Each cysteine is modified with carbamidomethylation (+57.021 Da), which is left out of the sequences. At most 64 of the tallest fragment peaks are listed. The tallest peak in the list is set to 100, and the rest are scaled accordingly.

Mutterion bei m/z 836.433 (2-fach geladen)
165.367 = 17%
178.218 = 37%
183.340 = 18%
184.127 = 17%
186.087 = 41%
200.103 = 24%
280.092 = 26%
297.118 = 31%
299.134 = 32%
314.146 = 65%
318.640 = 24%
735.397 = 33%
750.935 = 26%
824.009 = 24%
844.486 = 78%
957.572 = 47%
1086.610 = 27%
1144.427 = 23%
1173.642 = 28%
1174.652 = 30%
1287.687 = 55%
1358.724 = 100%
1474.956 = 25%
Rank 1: NAQANSEIAENAAKLK
Confidence: very likely
Elemental formula: C69H118N22O26; Calculated mass: 1670.8588 Da; Bonds covered: 7 of 15; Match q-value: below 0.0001; Protein: GldL (gldL, A5FIS9); Species: Flavobacterium johnsoniae; Measured neutral mass: 1670.851 Da
Identified fragments:
  186.087 b2
  200.103 internal AQ
  297.118 b3-NH3
  314.146 b3
  844.486 y8
  957.572 y9
  1086.610 y10
  1173.642 y11
  1174.652 y11 isotope
  1287.687 y12
  1358.724 y13

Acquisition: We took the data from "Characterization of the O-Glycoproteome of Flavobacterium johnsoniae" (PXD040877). Source species: Flavobacterium johnsoniae UW101. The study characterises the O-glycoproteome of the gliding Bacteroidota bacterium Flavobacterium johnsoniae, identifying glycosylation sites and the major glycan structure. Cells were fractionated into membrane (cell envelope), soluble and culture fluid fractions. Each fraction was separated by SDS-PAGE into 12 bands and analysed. Recorded for this sample: strain: UW101; extract: SDS-PAGE gel bands, trypsin digest. For digestion, trypsin was used. Instrument: Orbitrap Fusion Lumos.